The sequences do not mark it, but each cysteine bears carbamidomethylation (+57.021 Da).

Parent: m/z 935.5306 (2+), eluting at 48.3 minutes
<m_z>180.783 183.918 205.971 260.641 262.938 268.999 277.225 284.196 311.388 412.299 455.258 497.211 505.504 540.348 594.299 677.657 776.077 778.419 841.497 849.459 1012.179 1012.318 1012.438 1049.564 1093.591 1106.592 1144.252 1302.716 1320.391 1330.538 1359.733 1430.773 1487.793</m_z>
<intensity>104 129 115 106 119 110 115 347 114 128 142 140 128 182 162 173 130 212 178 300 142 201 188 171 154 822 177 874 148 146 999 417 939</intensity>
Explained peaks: 284.196 b3; 594.299 y5; 778.419 y7; 849.459 y8; 1049.564 y10; 1106.592 y11; 1302.716 y13; 1359.733 y14; 1430.773 y15; 1487.793 y16
Leading candidate: VAIVGAGPVGSLAALYAANR [confident]
Mods: none; Chemical formula: C84H140N24O24; Calculated monoisotopic mass: 1869.0472 Da; Explained intensity: 62%; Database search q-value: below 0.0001; From protein: Kynurenine 3-monooxygenase (BNA4, G0S2M8); Position in protein: 7-26; Observed mass: 1869.047 Da

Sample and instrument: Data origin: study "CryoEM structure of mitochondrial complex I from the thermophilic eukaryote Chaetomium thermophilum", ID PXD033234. The sample comes from Thermochaetoides thermophila. Mitochondrial complex I was purified from the thermophilic fungus Chaetomium thermophilum for a cryo-EM structure study. A single proteomic run checks the protein composition of the purified complex. Sample conditions: material: purified mitochondrial complex I. Protein cleavage by trypsin. Peptides were fragmented with HCD and the spectra were recorded on Orbitrap Fusion Lumos.